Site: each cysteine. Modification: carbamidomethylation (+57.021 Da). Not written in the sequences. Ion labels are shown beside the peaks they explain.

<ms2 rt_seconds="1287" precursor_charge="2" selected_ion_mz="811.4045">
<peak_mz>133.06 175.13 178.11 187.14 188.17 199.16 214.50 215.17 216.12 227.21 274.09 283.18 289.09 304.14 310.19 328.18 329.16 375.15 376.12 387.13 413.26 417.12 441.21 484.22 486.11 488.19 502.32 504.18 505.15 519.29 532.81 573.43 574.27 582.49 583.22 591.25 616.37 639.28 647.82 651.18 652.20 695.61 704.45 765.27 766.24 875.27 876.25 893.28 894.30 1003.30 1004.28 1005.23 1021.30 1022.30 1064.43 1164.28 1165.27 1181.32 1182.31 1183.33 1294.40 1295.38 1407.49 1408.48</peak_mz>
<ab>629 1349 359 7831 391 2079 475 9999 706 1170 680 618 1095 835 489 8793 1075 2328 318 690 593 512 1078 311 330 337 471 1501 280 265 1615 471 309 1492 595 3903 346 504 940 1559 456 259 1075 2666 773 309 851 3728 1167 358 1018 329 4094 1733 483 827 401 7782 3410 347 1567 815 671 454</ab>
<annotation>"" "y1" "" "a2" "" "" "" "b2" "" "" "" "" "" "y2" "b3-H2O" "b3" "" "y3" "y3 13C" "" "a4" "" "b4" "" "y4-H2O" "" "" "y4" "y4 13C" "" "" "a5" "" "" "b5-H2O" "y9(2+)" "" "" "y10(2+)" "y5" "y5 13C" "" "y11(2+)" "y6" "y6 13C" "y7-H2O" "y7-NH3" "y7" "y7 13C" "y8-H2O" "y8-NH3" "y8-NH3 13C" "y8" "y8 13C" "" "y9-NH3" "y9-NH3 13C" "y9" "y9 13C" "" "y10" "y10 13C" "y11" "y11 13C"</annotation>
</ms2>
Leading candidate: TILICQQNFEAER
How sure: confident
Mods: only the fixed ones
Elemental formula: C69H112N20O23S
Bonds covered: 11 of 12
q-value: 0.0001
Neutral mass: 1620.794 Da
Order not fixed by the main ion series: T1-I2

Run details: The study's record names Drosophila melanogaster and Homo sapiens. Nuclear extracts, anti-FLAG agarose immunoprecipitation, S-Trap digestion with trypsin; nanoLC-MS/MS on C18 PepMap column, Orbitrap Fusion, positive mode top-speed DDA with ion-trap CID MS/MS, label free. Experimental condition: strain: S2. Digested with trypsin. The measurements were made on Orbitrap Fusion. MS2 resolution: low (0.5 m/z tolerance).